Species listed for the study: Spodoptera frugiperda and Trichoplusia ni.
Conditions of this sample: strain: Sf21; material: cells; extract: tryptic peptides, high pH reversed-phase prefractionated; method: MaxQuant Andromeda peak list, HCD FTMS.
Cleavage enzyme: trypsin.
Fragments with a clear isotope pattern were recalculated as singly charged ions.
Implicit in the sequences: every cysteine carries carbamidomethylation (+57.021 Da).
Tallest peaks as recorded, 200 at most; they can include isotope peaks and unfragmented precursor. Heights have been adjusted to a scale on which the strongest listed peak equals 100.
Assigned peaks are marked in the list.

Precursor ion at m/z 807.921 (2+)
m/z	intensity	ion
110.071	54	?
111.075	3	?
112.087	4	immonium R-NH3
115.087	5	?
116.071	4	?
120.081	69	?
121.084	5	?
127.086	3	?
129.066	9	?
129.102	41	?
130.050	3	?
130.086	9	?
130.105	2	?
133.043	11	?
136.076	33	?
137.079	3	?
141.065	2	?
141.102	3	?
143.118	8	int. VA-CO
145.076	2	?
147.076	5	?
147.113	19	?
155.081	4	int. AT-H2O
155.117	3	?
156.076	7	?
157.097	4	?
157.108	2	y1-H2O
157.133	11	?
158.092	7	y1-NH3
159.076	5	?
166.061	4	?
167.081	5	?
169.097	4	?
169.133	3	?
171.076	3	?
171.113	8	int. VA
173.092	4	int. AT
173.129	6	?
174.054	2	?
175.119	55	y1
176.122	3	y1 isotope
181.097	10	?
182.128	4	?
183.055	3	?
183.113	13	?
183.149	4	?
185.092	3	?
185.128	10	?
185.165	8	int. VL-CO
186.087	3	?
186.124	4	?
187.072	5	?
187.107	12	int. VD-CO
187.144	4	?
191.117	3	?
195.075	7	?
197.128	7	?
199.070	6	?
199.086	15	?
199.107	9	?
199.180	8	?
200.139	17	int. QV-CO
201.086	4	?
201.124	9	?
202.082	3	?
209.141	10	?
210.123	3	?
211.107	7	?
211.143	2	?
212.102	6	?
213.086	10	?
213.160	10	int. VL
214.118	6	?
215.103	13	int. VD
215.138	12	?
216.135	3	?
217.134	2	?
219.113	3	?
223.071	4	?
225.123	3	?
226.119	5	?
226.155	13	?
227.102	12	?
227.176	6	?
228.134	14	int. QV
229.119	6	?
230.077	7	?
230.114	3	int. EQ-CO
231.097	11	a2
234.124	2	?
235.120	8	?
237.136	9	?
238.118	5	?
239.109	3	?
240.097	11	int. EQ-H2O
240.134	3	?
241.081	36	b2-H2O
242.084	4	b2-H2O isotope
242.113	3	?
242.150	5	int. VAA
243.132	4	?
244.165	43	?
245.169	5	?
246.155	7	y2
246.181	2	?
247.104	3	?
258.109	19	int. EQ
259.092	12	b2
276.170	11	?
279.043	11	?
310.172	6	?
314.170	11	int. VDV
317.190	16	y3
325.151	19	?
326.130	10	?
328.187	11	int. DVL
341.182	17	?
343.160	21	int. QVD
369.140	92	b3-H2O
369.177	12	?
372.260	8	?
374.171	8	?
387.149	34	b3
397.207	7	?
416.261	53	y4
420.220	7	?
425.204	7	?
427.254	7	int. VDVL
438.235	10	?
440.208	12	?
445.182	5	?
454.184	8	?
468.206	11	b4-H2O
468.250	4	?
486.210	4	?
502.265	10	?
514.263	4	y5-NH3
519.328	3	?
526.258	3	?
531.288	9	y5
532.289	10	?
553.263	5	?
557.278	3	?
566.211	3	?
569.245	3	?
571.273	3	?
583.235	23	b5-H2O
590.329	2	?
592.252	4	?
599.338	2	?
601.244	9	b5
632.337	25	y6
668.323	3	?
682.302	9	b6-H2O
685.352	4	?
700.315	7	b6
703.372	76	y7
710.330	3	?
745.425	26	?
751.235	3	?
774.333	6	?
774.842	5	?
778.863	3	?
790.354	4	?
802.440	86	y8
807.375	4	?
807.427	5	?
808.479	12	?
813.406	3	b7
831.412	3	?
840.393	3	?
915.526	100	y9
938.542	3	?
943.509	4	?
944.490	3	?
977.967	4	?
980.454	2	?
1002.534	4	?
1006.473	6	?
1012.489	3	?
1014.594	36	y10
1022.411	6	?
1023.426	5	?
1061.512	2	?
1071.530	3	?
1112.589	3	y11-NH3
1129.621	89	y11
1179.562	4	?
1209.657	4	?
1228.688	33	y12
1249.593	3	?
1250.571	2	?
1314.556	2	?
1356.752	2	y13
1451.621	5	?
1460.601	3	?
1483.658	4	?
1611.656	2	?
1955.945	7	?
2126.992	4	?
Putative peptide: EEQVDVLVATDVAAR (confidence 99%)
Chemical formula: C68H115N19O26; Monoisotopic mass: 1613.8261 Da; Intensity explained: 49%; Backbone bonds with an ion: 13 of 14; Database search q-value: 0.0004; Precursor neutral mass: 1613.827 Da; Order not fixed by the main ion series: none